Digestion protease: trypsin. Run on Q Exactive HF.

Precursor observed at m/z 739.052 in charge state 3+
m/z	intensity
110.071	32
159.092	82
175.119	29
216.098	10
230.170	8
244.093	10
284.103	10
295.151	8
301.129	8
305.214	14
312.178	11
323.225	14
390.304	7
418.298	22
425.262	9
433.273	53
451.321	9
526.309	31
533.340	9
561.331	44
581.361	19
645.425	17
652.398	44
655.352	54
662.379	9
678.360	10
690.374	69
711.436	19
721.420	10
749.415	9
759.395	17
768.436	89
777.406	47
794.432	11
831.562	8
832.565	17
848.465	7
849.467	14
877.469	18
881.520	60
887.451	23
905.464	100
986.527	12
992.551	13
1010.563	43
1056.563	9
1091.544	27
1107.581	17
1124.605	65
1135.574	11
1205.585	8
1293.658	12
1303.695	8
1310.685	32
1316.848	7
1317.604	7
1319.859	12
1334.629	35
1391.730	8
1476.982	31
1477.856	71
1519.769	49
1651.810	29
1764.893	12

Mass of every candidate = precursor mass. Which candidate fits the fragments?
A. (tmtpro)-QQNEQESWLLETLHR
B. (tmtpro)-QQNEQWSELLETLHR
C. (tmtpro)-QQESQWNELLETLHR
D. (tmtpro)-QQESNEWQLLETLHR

Answer: C
b and y ions matched to peaks: 10 for A, 12 for B, 18 for C and 12 for D.

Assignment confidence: 99%
Peak annotations: 110.07 = immonium H; 159.09 = immonium W; 175.12 = y1; 216.10 = int SQ; 244.09 = int NE; 295.15 = y2-NH3; 301.13 = int WN; 305.21 = tag ion; 312.18 = y2; 425.26 = y3; 433.27 = b1; 526.31 = y4; 533.34 = a2; 561.33 = b2; 655.35 = y5; 662.38 = a3; 690.37 = b3; 749.42 = a4; 759.40 = b4-H2O; 768.44 = y6; 777.41 = b4; 877.47 = a5; 881.52 = y7; 887.45 = b5-H2O; 905.46 = b5; 992.55 = y8-H2O; 1010.56 = y8; 1091.54 = b6; 1107.58 = y9-NH3; 1124.61 = y9; 1205.59 = b7; 1293.66 = y10-NH3; 1310.69 = y10; 1317.60 = b8-NH3; 1334.63 = b8